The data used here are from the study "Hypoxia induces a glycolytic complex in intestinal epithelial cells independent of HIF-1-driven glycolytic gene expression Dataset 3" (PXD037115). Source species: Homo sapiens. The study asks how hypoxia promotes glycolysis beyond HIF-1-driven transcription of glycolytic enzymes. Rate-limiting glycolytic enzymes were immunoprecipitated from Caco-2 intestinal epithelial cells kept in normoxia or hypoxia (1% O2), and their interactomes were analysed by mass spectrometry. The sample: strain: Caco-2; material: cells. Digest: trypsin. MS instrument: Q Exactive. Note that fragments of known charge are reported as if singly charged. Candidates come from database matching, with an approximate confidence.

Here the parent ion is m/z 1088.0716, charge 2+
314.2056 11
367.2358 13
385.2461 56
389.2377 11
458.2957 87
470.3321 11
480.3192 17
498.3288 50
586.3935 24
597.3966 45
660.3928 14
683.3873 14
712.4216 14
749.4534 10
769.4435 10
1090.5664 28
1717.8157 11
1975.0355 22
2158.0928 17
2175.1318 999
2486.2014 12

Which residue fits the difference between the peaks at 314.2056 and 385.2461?
Gap 71.0405: alanine (A), residue mass 71.0371.

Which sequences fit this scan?
SILALVDGQPWDMYKPLTK (confidence 99%)

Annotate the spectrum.
314.21: b3
367.24: b4-H2O
385.25: b4
458.30: y4
470.33: a5
480.32: b5-H2O
498.33: b5
586.39: y5
597.40: b6
712.42: b7
749.45: y6
769.44: b8
1975.04: y17

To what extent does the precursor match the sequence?
Calculated m/z: 1088.0796; error: -7.3 ppm.

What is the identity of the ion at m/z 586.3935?
m/z 586.3935 corresponds to y5, i.e. the last 5 residues (KPLTK), charge 1+.